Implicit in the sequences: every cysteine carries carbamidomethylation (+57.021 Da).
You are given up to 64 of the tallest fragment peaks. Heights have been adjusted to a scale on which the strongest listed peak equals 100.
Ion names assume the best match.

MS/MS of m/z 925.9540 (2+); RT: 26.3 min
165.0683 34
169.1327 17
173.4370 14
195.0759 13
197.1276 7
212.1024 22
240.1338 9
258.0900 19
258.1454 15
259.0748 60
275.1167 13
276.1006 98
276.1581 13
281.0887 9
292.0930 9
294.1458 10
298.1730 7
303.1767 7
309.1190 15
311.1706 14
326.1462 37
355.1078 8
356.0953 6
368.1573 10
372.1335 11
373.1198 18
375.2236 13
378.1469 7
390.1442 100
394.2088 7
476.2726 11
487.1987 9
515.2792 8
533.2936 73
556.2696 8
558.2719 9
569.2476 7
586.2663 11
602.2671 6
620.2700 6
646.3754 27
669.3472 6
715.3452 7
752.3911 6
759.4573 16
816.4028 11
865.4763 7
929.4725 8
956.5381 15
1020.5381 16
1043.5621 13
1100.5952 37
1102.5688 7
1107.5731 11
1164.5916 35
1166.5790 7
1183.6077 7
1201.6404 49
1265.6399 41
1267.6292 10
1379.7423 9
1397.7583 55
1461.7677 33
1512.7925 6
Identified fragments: y2 (276.1581), y3 (375.2236), y4 (476.2726), y5 (533.2936), y6 (646.3754), y7 (759.4573), y10 (1020.5381), y11 (1107.5731), y12 (1164.5916), y13 (1265.6399), y15 (1461.7677), b2 (276.1006), b3 (390.1442), b4 (487.1987), b5 (586.2663), y2-H2O (258.1454), y5-H2O (515.2792), y10-CH4SO (956.5381), y12-CH4SO (1100.5952), y13-CH4SO (1201.6404), y15-CH4SO (1397.7583), b2-CH4SO (212.1024), b2-H2O (258.0900), b2-NH3 (259.0748), b3-CH4SO (326.1462), b3-H2O (372.1335), b3-NH3 (373.1198), a5 (558.2719), int. PV-CO (169.1327), int. PV (197.1276), int. NPV (311.1706)
Leading candidate: M[Oxidation]QNPVTGSGGM[Oxidation]LIGTVEK [99%]
Modifications: oxidation on M1 and oxidation on M11 | Formula: C76H131N21O28S2 | Monoisotopic mass: 1849.8914 Da | Explained intensity: 75% | Backbone bonds with an ion: 13 of 17 | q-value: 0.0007 | Protein's organism: Fusobacterium nucleatum | Measured neutral mass: 1849.893 Da

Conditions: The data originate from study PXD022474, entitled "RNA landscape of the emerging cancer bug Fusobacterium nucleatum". The sample was prepared from Fusobacterium nucleatum subsp. nucleatum ATCC 23726. Proteolysis: trypsin. Instrument used: Orbitrap Fusion. Fragmentation used: HCD.